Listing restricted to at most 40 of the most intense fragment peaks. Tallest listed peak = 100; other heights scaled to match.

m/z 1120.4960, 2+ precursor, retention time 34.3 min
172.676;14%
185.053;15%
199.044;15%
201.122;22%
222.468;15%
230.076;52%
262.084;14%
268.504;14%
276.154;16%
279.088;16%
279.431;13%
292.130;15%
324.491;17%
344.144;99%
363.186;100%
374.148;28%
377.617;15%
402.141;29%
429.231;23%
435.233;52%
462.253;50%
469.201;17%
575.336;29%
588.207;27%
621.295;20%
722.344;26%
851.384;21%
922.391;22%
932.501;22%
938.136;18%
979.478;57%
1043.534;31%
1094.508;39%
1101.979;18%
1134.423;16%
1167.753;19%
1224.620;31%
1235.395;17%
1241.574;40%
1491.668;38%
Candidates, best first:
#1 VEDLYESYFDKETGEPYR 0.99
Modifications: none
Precursor mass error: -8.1 ppm
Intensity explained: 36%
Bonds covered: 9 of 17
Source protein: ATP-dependent exonuclease (Fjoh_0730, A5FM07)
Protein's organism: Flavobacterium johnsoniae
What each peak is: 201.122: a2, 344.144: b3, 435.233: y3, 621.295: y5, 722.344: y6, 851.384: y7, 979.478: y8, 1094.508: y9, 1241.574: y10, 1491.668: y12

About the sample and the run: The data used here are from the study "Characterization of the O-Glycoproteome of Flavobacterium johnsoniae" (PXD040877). Sampled organism(s): Flavobacterium johnsoniae UW101. Sample details: strain: UW101; material: soluble fraction; extract: SDS-PAGE gel bands, trypsin digest. The digestion used trypsin. Measured on Orbitrap Fusion Lumos.